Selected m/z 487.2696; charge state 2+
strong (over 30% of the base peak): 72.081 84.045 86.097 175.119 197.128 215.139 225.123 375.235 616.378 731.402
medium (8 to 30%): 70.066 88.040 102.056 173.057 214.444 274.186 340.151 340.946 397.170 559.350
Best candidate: ELDGALTVR
Estimated confidence: 99%
Elemental formula: C41H72N12O15
Calculated mass: 972.5240 Da
Precursor error: +0.7 ppm
Explained intensity: 80%
Measured neutral mass: 972.525 Da
Interpreted peaks:
86.10  imm L/I
215.14  a2
175.12  y1
375.24  y3
616.38  y6
731.40  y7
72.08  imm V
225.12  b2-H2O
84.05  imm E-H2O
340.15  b3-H2O
397.17  b4-H2O
274.19  y2
102.06  a1
559.35  y5
88.04  imm D
173.06  DG internal

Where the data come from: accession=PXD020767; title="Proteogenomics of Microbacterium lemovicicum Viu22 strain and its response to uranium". Derived from Microbacterium sp. LEw-1055. Sample details: strain: Viu22. Cleaved with trypsin. Instrument for these spectra: Q Exactive HF.